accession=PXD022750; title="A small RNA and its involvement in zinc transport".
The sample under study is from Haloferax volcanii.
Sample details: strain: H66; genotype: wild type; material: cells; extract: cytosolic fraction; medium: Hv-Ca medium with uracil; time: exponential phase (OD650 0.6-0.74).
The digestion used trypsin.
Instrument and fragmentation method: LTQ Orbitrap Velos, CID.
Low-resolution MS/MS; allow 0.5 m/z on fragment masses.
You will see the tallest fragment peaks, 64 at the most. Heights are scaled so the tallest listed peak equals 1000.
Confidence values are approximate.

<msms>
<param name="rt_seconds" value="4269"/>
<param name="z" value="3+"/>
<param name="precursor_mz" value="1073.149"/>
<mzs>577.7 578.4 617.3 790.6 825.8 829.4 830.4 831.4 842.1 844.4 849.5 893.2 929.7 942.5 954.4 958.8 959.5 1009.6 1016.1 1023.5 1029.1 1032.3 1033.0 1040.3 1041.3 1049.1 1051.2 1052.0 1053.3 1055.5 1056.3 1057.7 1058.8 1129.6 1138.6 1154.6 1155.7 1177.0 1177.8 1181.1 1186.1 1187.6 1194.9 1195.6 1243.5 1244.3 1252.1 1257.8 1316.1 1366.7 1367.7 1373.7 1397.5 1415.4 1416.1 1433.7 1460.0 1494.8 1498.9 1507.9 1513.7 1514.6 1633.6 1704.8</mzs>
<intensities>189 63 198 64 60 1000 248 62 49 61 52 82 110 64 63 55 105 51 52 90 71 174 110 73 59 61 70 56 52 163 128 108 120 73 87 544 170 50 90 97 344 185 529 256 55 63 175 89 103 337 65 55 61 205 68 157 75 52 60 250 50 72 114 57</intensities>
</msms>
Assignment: LSVSVTGAEN[+0.9840]GSGDSASLADDEPDIPDPMNAGK - 0.95
PTMs: deamidation on N10; Elemental formula: C131H209N35O57S; Calculated mass: 3216.4252 Da; Share of listed intensity explained: 65%; Bonds covered: 15 of 32; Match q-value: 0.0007; Protein: Type IV pilin N-terminal domain-containing protein (JK351_10340, A0A8T5CZW9); Residues: 89-121; Species: Haloferax volcanii; Precursor neutral mass: 3216.425 Da; Order taken from the database: L1-S4, G7-A8, G11-A16, L18-A19, D20-E22, P23-D24, P26-D27, P28-M29, N30-A31, G32-K33
Fragment ions:
- y8, 829.4
- y11, 1154.6
- b25++, 1194.9
- b25-H2O++, 1186.1
- y28++, 1366.7
- b31++, 1507.9
- y8 isotope, 830.4
- b29++, 1415.4
- y6, 617.3
- y11++, 577.7
- y24++, 1187.6
- y25++, 1252.1
- b22++, 1032.3
- y11 isotope, 1155.7
- b16, 1433.7
- b10, 959.5
- y27++, 1316.1
- b22-H2O++, 1023.5
- b24++, 1138.6
- y17++, 893.2
- b24-H2O++, 1129.6
- y29++, 1416.1
- y21-H2O++, 1049.1
- b9, 844.4
- b19, 1704.8
- y16++, 849.5
- y14, 1513.7